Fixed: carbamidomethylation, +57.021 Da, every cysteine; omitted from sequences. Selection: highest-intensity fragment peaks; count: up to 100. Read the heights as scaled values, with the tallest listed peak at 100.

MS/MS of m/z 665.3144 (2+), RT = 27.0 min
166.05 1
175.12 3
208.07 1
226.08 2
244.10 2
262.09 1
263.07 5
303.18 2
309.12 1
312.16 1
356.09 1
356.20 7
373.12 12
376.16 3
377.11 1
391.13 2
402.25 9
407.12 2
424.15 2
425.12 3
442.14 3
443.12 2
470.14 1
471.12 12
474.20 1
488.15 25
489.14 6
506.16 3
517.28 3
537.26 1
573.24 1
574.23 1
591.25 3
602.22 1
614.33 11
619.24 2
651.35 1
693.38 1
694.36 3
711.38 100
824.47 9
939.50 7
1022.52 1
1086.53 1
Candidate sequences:
* ENM[Oxidation]DLPPDVQR | 99%
Monoisotopic mass: 1328.6031 Da; Precursor mass error: +8.4 ppm; Explained intensity: 84%; Source protein: CMP-N-acetylneuraminate-beta-galactosamide-alpha-2,3-sialyltransferase 2 (ST3GAL2, Q16842); Protein's organism: Homo sapiens; Measured neutral mass: 1328.614 Da; Residues the ladder does not order: E1-N2
Peak annotations: 175.12 y1; 303.18 y2; 402.25 y3; 517.28 y4; 614.33 y5; 711.38 y6; 356.20 y6^2; 824.47 y7; 939.50 y8; 1086.53 y9; 244.10 b2; 391.13 b3; 506.16 b4; 619.24 b5; 693.38 y6-H2O; 694.36 y6-NH3; 226.08 b2-H2O; 373.12 b3-H2O; 488.15 b4-H2O; 602.22 b5-NH3; 591.25 a5; 262.09 NM[Oxidation] internal; 263.07 M[Oxidation]D internal; 312.16 PDV internal; 376.16 M[Oxidation]DL internal; 377.11 NM[Oxidation]D internal

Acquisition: The sample is from Homo sapiens. For digestion, trypsin was used. Fragmentation used: HCD.